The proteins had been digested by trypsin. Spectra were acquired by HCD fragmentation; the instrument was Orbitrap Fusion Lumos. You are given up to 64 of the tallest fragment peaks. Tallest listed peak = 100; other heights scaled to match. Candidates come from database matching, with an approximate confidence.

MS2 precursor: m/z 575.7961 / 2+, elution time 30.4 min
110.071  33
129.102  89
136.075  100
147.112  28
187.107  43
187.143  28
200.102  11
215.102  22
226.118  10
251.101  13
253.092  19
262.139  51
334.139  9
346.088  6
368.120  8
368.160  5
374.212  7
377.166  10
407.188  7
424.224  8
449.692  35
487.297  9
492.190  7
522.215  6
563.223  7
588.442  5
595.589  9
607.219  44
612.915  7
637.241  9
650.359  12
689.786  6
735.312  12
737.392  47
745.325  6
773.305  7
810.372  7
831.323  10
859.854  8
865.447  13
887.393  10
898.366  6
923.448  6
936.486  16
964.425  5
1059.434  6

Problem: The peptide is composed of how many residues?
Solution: It has 10 residues.

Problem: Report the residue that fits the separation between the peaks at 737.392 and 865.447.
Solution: Observed difference: 128.055. Matching residue: glutamine (Q). Residue mass: 128.059.

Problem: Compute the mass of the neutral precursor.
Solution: It is 1149.578 Da, since (m/z − 1.00728) × 2 gives that value.

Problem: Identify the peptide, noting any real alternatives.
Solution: DVAQSYLQAR
Match probability: 0.99

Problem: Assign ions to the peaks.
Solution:
  136.075 imm Y
  187.107 a2
  215.102 b2
  374.212 y3
  424.224 y7-H2O++
  487.297 y4
  650.359 y5
  737.392 y6
  865.447 y7
  936.486 y8